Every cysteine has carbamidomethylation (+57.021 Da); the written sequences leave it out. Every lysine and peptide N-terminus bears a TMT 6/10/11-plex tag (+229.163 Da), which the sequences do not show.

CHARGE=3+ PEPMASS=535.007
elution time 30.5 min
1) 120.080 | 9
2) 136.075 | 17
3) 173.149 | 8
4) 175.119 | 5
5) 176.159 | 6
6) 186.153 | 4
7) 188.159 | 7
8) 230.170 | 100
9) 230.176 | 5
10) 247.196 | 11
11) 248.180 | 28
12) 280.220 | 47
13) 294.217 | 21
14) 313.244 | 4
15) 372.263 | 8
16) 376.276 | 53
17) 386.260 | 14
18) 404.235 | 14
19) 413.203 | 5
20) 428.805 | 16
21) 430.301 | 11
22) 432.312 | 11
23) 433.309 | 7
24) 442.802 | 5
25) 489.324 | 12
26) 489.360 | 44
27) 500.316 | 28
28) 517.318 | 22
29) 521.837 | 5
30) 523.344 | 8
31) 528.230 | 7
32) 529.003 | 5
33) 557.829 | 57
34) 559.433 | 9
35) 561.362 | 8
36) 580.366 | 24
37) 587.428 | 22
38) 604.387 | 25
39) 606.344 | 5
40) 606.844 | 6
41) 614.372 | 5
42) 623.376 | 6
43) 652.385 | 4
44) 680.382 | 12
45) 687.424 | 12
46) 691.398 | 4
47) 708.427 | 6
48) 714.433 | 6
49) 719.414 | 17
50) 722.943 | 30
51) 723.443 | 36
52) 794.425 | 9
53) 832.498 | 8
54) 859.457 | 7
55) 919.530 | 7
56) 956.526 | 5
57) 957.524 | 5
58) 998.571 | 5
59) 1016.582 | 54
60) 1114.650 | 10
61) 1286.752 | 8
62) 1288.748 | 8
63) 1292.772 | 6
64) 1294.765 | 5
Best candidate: KPSLDDLK (very high, 99%)
Matched intensity: 51%; Taxon: Rattus norvegicus; Residues the ladder does not order: none
Matched peaks:
m/z 376.276: y1
m/z 489.360: y2
m/z 604.387: y3
m/z 719.414: y4
m/z 832.498: y5
m/z 919.530: y6
m/z 1016.582: y7
m/z 587.428: b1
m/z 294.217: b1^2
m/z 386.260: b3^2
m/z 442.802: b4^2
m/z 500.316: b5^2
m/z 1114.650: b6
m/z 557.829: b6^2
m/z 614.372: b7^2
m/z 998.571: y7-H2O
m/z 559.433: a1
m/z 529.003: precursor-H2O^3
m/z 413.203: int. PSLD
m/z 528.230: int. PSLDD
m/z 230.170: tag ion

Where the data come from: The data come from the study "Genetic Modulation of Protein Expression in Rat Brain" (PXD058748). Sample origin: Rattus norvegicus. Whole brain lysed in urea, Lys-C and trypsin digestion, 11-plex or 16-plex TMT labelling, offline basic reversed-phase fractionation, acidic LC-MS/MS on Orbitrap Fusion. Sample details: material: whole brain. Proteolytic enzyme: trypsin. Run on Orbitrap Fusion, fragmented with HCD.